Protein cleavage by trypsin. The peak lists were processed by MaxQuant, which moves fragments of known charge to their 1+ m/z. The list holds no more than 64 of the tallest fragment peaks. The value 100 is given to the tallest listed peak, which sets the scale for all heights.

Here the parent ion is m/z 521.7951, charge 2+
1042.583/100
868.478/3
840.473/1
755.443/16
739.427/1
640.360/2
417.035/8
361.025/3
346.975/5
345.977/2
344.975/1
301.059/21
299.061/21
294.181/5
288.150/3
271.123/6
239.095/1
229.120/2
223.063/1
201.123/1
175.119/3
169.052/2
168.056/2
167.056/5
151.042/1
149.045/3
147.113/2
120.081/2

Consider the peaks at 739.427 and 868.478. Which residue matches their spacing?
The two peaks differ by 129.051; this matches glutamate (E), residue mass 129.043.

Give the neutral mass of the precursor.
Applying (m/z − 1.00728) × 2 yields 1041.576 Da.

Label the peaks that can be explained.
- 175.119: y1 +R
- 294.181: y5^2
- 755.443: y7 +PA
- 288.150: b2 +MR
- 640.360: b6
- 739.427: b7 +V
- 868.478: b8 +E
- 271.123: b2-NH3
- 840.473: a8
- 1042.583: precursor

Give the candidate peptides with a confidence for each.
MRPAALVER [confident]

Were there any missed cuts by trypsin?
None.

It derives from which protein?
Leucine carboxyl methyltransferase 1 (LOC113500944, A0A7E5WAM0, Trichoplusia ni), residues 244 to 252.